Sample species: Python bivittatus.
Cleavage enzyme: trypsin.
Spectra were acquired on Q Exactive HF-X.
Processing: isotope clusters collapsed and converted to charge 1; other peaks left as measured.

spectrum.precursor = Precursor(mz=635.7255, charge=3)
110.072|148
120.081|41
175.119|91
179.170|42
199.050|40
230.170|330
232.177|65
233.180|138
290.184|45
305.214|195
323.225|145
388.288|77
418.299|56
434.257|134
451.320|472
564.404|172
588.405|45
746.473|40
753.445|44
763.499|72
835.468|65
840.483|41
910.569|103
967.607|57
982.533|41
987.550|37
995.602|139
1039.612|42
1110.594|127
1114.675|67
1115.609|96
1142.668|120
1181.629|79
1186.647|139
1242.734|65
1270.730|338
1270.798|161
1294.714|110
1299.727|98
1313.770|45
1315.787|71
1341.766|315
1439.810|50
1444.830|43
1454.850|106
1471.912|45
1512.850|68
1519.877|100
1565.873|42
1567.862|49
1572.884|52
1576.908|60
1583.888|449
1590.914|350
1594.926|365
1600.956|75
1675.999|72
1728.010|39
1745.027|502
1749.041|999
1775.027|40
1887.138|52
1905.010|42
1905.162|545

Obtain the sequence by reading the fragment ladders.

Precursor at m/z 635.7255 and 3+, hence neutral mass 1904.155 Da.

The y series goes from the C-terminus, and its starting value is water plus a proton (19.018):
y1 451.320: +432.302 = K(+304.21)
y2 564.404: +113.084 = L/I
y4 763.499: +199.095 = a gap, perhaps A + Q
y5 910.569: +147.070 = F
y6 1039.612: +129.043 = E
y7 1471.912: +432.300 = K(+304.21)
From: last y ion; to: whole peptide (MH+); difference: 433.25 = E with the terminal +304.21

b series (read from the N-terminus; start 1.007, a proton):
b1 434.257: +433.250 = E with the terminal +304.21
b3 995.602: +561.345 = a gap, perhaps E + K(+304.21)
b4 1142.668: +147.066 = F
b5 1270.730: +128.062 = Q
b6 1341.766: +71.036 = A
b7 1454.850: +113.084 = L/I
Final b -> MH+ less water: 432.30 = K(+304.21)

Sequence matched: [TMTpro]-EK[TMTpro]EFQAIK[TMTpro] (theoretical mass 1904.155 Da). Caveat: nothing in these steps tells L from I.

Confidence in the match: 0.99
Identified fragments:
mz,ion
451.320,y1
564.404,y2
763.499,y4
910.569,y5
1039.612,y6
1471.912,y7
434.257,b1
995.602,b3
1142.668,b4
1270.730,b5
1341.766,b6
1454.850,b7
746.473,y4-NH3
967.607,a3
1114.675,a4
1242.734,a5
1313.770,a6
1905.162,parent
120.081,imm. F
305.214,intact tag